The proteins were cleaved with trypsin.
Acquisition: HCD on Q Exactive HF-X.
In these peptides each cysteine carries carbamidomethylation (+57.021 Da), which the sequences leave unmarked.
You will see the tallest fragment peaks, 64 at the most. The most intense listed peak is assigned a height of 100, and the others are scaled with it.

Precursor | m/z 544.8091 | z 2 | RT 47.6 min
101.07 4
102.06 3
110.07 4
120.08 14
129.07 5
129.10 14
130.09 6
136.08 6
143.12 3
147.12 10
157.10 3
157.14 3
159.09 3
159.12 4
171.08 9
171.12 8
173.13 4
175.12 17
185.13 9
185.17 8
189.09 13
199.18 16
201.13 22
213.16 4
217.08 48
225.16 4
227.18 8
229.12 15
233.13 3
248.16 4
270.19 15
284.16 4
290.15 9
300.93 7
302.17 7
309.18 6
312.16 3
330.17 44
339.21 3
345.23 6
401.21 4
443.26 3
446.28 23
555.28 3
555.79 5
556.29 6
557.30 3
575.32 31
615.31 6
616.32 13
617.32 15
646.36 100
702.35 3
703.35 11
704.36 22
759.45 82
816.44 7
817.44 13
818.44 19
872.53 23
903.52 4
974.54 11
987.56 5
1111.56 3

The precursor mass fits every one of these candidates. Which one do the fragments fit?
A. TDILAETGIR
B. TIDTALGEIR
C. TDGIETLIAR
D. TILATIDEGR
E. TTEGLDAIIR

A
Matched b and y ions by option: 11 for A, 4 for B, 4 for C, 2 for D and 2 for E.

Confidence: 99%
Peak labels:
- 102.06: imm E
- 143.12: int GI-28
- 157.14: int LA-28
- 171.12: int GI
- 175.12: y1
- 185.13: int LA
- 189.09: a2
- 199.18: int IL-28
- 201.13: int DI-28
- 217.08: b2
- 227.18: int IL
- 229.12: int DI
- 302.17: a3
- 312.16: b3-18
- 330.17: b3
- 345.23: y3
- 401.21: int ETGI
- 443.26: b4
- 446.28: y4
- 575.32: y5
- 646.36: y6
- 759.45: y7
- 872.53: y8
- 987.56: y9